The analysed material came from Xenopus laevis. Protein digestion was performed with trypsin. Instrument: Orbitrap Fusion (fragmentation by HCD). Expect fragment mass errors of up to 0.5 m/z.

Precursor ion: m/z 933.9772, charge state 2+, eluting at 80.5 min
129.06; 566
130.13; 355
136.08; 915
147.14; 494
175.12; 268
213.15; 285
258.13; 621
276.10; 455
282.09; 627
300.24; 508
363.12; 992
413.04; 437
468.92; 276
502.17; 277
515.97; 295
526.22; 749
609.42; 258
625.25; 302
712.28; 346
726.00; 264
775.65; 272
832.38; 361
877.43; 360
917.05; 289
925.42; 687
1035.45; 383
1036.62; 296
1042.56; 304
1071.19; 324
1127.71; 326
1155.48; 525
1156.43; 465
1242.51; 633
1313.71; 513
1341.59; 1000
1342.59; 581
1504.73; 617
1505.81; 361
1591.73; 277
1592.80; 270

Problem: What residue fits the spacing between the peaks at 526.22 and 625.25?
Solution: The observed gap, 99.03, agrees with the residue mass of valine (V), 99.07.

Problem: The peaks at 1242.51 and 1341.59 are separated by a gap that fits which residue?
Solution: Gap: 99.08 | Match: valine (V) | Residue mass: 99.07

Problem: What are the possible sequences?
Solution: [+42.0106]-AVSMACARPLISVYSEK, probability 0.99

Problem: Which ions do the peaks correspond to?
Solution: y1-H2O (129.06), Y immonium (136.08), y1 (147.14), b2 (213.15), y2 (276.10), b3-H2O (282.09), b3 (300.24), y3 (363.12), b4-H2O (413.04), b5 (502.17), y4 (526.22), y5 (625.25), y6 (712.28), y14-H2O++ (775.65), b8 (832.38), y16++ (877.43), y9 (1035.45), y9 M+1 (1036.62), b10 (1042.56), b11 (1155.48), b11 M+1 (1156.43), b12 (1242.51), b13 (1341.59), b13 M+1 (1342.59), b14 (1504.73), b14 M+1 (1505.81), b15 (1591.73), b15 M+1 (1592.80)

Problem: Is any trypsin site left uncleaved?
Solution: Missed cleavages: none.

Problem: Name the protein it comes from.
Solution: Large ribosomal subunit protein uL4B (rpl4-b, P02385), residues 2 to 18 (not unique: other genes encoding it, 1).

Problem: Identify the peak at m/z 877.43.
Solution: The ion observed at m/z 877.43 is y16++. It represents the last 16 residues (VSMACARPLISVYSEK), charge 2+.

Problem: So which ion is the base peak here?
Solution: The ion b13 accounts for m/z 1341.59: the first 13 residues (AVSMACARPLISV), charge 1+.